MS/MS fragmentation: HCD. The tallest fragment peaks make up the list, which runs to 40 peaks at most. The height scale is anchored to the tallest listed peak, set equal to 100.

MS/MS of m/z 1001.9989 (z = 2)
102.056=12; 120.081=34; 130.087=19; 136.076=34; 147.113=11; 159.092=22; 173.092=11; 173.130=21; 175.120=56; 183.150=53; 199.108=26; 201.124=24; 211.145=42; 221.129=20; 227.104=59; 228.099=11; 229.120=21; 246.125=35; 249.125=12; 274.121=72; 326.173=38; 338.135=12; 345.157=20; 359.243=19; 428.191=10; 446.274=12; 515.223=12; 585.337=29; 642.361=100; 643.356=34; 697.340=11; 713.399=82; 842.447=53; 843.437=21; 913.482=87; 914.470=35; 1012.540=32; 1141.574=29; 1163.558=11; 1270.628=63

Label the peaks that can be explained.
y1 +R (175.120), y3 +AL (359.243), y5 +PE (585.337), y6 +G (642.361), y7 +A (713.399), y8 +E (842.447), y9 +A (913.482), y10 +V (1012.540), y12 +EE (1270.628), b2 +SW (274.121), b3 +A (345.157), b4-H2O (428.191), b5-H2O (515.223), a2 (246.125), AT internal (173.092), SI-CO internal (173.130), PE-CO internal (199.108), SI internal (201.124), PE internal (227.104), EV internal (229.120), imm(E) (102.056), imm(W) (159.092)

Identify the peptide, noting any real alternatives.
SWATSSIEEVAEAGPEALR (prob. 0.99)

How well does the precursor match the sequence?
Calculated m/z 1001.9895 implies an error of +9.4 ppm.

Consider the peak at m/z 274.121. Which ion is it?
At m/z 274.121 the ion is b2, which denotes the first 2 residues (SW), charge 1+.

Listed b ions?
b2 and b3.

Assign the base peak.
It is y6 at m/z 642.361: the last 6 residues (GPEALR), charge 1+.